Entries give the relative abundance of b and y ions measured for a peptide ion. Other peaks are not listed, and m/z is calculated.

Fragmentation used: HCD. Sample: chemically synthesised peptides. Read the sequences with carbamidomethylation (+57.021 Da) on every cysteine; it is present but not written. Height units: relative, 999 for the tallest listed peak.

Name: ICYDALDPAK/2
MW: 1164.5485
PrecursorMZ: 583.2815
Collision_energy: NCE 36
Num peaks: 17
147.113 140 y1
218.150 98 y2
272.160 2 y5++
274.122 193 b2
315.203 999 y3
430.230 138 y4
437.185 5 b3
526.740 9 y9++
543.314 54 y5
552.212 8 b4
614.351 135 y6
623.249 18 b5
729.378 172 y7
736.333 2 b6
851.360 3 b7
892.441 226 y8
1052.472 97 y9

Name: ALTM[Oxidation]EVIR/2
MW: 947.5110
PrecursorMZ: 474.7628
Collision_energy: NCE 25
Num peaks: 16
175.119 122 y1
185.128 360 b2
286.176 84 b3
288.203 91 y2
332.178 47 y5++
382.702 999 y6++
387.271 90 y3
433.212 12 b4
439.244 180 y7++
516.314 256 y4
562.254 15 b5
661.323 20 b6
663.349 231 y5
764.397 666 y6
774.407 11 b7
877.481 10 y7

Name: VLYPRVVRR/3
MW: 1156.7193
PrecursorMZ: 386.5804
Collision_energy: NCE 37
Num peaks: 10
175.119 999 y1
213.160 62 b2
343.233 32 y5++
391.759 158 y6++
430.288 28 y3
473.291 257 y7++
529.357 57 y4
529.833 261 y8++
728.445 32 b6
827.514 21 b7

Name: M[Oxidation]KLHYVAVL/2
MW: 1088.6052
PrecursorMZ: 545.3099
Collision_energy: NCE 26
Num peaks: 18
132.102 142 y1
231.170 187 y2
276.138 11 b2
302.207 36 y3
345.176 40 b5++
389.222 16 b3
394.710 121 b6++
401.276 11 y4
430.228 915 b7++
479.763 999 b8++
526.281 62 b4
564.339 14 y5
689.344 62 b5
701.398 21 y6
788.412 174 b6
814.482 11 y7
859.449 358 b7
958.518 176 b8

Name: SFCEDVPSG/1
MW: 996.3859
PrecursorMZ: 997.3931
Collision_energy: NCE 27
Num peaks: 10
163.071 13 y2
235.108 75 b2
260.124 615 y3
359.193 141 y4
395.138 369 b3
524.181 193 b4
639.208 999 b5
738.276 466 b6
835.329 16 b7
922.361 6 b8

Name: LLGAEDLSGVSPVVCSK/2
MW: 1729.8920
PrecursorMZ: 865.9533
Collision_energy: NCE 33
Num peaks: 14
147.113 535 y1
227.175 429 b2
234.145 164 y2
284.197 665 b3
394.175 798 y3
493.244 573 y4
599.304 222 b6
689.365 999 y6
776.397 792 y7
799.420 184 b8
932.487 633 y9
1019.519 891 y10
1132.603 278 y11
1247.630 530 y12

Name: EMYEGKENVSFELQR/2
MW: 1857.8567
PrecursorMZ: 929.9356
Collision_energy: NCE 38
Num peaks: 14
175.119 515 y1
261.090 715 b2
303.178 152 y2
416.262 274 y3
545.304 255 y4
625.330 125 y10++
692.373 155 y5
779.405 829 y6
878.473 368 y7
992.516 810 y8
1121.559 999 y9
1306.675 625 y11
1435.718 242 y12
1598.781 192 y13

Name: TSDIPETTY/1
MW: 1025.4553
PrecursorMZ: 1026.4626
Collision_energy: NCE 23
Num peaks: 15
182.081 1 y1
189.087 1 b2
283.129 1 y2
304.114 33 b3
384.177 18 y3
417.198 45 b4
513.219 3 y4
514.251 15 b5
610.272 999 y5
643.293 40 b6
723.356 23 y6
744.341 69 b7
838.383 7 y7
845.389 85 b8
925.415 1 y8

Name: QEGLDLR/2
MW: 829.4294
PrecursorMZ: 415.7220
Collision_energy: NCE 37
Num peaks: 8
175.119 545 y1
258.108 18 b2
258.661 8 y4++
288.203 999 y2
403.230 578 y3
516.314 67 y4
573.336 599 y5
702.378 94 y6

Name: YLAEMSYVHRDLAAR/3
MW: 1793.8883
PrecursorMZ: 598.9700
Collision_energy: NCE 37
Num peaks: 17
175.119 192 y1
246.156 10 y2
277.155 182 b2
317.193 12 y3
348.192 31 b3
351.206 11 y6++
419.736 28 y7++
430.277 232 y4
469.270 33 y8++
545.304 54 y5
550.802 38 y9++
594.318 152 y10++
659.838 336 y11++
724.359 242 y12++
759.878 999 y13++
816.420 203 y14++
838.464 11 y7

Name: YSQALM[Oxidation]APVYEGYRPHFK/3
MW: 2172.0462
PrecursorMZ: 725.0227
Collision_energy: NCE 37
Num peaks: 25
147.113 281 y1
251.103 163 b2
294.181 314 y2
379.161 180 b3
431.240 90 y3
450.198 200 b4
452.743 34 y7++
517.264 42 y8++
528.293 337 y4
563.282 37 b5
598.796 218 y9++
648.330 85 y10++
684.394 105 y5
696.857 891 y11++
732.375 348 y12++
805.893 120 y13++
847.457 102 y6
862.435 55 y14++
897.953 36 y15++
904.479 700 y7
1033.521 531 y8
1196.585 902 y9
1295.653 249 y10
1392.706 999 y11
1463.743 274 y12

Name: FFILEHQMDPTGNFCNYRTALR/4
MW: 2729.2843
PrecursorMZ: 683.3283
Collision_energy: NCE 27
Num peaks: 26
175.119 34 y1
295.144 262 b2
408.228 65 b3
458.240 12 b7++
523.925 211 y13+++
527.267 19 y8++
581.273 25 b9++
600.801 27 y9++
657.822 48 y10++
686.333 225 y11++
694.320 218 y17+++
736.857 166 y12++
737.334 149 y18+++
775.028 256 y19+++
785.383 895 y13++
787.414 22 b6
812.723 999 y20+++
842.897 147 y14++
861.746 222 y21+++
908.417 170 y15++
915.472 47 b7
972.446 125 y16++
1040.976 29 y17++
1046.513 20 b8
1105.497 29 y18++
1161.540 95 b9

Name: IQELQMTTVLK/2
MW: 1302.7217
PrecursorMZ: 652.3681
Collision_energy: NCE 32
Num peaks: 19
147.113 218 y1
242.150 999 b2
260.197 220 y2
359.265 91 y3
371.193 641 b3
410.733 18 y7++
460.313 170 y4
484.277 40 b4
561.361 249 y5
595.826 37 y10++
612.335 20 b5
692.401 385 y6
743.376 14 b6
820.460 372 y7
933.544 397 y8
945.471 8 b8
1062.586 931 y9
1157.623 15 b10
1190.645 73 y10